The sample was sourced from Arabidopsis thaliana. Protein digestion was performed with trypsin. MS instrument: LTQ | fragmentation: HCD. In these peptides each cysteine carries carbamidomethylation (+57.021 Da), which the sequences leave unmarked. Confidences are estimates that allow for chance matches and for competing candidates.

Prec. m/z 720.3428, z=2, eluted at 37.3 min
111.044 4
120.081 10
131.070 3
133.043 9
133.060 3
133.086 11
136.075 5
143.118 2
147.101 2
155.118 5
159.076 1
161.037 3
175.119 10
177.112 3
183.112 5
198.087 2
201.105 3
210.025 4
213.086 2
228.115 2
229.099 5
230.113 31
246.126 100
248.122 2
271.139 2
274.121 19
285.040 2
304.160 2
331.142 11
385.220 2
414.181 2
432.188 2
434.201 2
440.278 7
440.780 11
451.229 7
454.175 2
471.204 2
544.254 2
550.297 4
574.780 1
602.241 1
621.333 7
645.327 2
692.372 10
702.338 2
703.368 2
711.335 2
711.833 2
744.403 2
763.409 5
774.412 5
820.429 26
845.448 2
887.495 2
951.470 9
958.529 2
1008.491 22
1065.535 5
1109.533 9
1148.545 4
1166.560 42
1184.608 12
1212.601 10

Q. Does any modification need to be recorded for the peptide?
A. No modification to report.

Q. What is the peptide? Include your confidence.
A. CIGTGMGAAAVFER
Est. probability: 99%

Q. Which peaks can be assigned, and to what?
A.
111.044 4 unassigned
120.081 10 immonium F
131.070 3 unassigned
133.043 9 a1
133.060 3 unassigned
133.086 11 unassigned
136.075 5 unassigned
143.118 2 unassigned
147.101 2 unassigned
155.118 5 unassigned
159.076 1 GT internal
161.037 3 unassigned
175.119 10 y1
177.112 3 unassigned
183.112 5 unassigned
198.087 2 unassigned
201.105 3 unassigned
210.025 4 unassigned
213.086 2 unassigned
228.115 2 unassigned
229.099 5 unassigned
230.113 31 unassigned
246.126 100 a2
248.122 2 unassigned
271.139 2 GAAA internal
274.121 19 b2
285.040 2 unassigned
304.160 2 y2
331.142 11 b3
385.220 2 unassigned
414.181 2 b4-H2O
432.188 2 b4
434.201 2 y3-NH3
440.278 7 unassigned
440.780 11 unassigned
451.229 7 y3
454.175 2 unassigned
471.204 2 b5-H2O
544.254 2 unassigned
550.297 4 y4
574.780 1 y12-H2O 2+
602.241 1 b6-H2O
621.333 7 y5
645.327 2 unassigned
692.372 10 y6
702.338 2 unassigned
703.368 2 unassigned
711.335 2 precursor-H2O 2+
711.833 2 precursor-NH3 2+
744.403 2 unassigned
763.409 5 y7
774.412 5 unassigned
820.429 26 y8
845.448 2 unassigned
887.495 2 unassigned
951.470 9 y9
958.529 2 unassigned
1008.491 22 y10
1065.535 5 unassigned
1109.533 9 y11
1148.545 4 y12-H2O
1166.560 42 y12
1184.608 12 unassigned
1212.601 10 unassigned

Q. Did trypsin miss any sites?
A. Missed cleavages: none.

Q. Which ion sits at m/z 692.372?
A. The peak at m/z 692.372 is assigned to y6, which represents the last 6 residues (AAVFER), charge 1+.

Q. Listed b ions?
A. b2, b3 and b4.